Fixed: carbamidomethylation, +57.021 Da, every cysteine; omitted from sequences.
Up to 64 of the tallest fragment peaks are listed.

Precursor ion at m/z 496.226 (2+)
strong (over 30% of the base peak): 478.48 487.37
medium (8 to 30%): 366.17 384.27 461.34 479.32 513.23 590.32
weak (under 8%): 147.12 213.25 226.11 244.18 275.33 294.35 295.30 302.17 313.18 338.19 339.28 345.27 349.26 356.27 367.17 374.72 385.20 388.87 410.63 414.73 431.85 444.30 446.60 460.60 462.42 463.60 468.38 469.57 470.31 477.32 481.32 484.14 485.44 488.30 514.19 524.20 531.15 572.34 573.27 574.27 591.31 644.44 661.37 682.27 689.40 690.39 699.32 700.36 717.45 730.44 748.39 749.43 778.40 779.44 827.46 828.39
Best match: ENSAEWQK (prob. 99%)
Molecular formula: C42H62N12O16
Monoisotopic mass: 990.4407 Da
Explained intensity: 59%
Bonds covered: 6 of 7
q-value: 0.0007
Measured neutral mass: 990.437 Da
Order taken from the database: E1-N2
Marked peaks:
y1 147.12
b2-H2O 226.11
b2 244.18
y2 275.33
b3-H2O 313.18
y6-H2O++ or y6-NH3++ 366.17
b4-H2O 384.27
y3-NH3 444.30
y3 461.34
y3 isotope 462.42
parent-H2O++ 487.37
b5-H2O 513.23
y4-H2O 572.34
y4-NH3 573.27
y4-NH3 isotope 574.27
y4 590.32
y4 isotope 591.31
y5 661.37
b6-H2O 699.32
y6-H2O 730.44
y6 748.39
y6 isotope 749.43
b7-H2O 827.46

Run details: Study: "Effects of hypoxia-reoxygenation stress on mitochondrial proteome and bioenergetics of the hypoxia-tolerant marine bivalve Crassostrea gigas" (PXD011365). Origin (species): Magallana gigas. Sample details: material: gill mitochondria; extract: phosphoprotein-enriched mitochondrial proteins. The protease here was trypsin. Expect fragment mass errors of up to 0.5 m/z.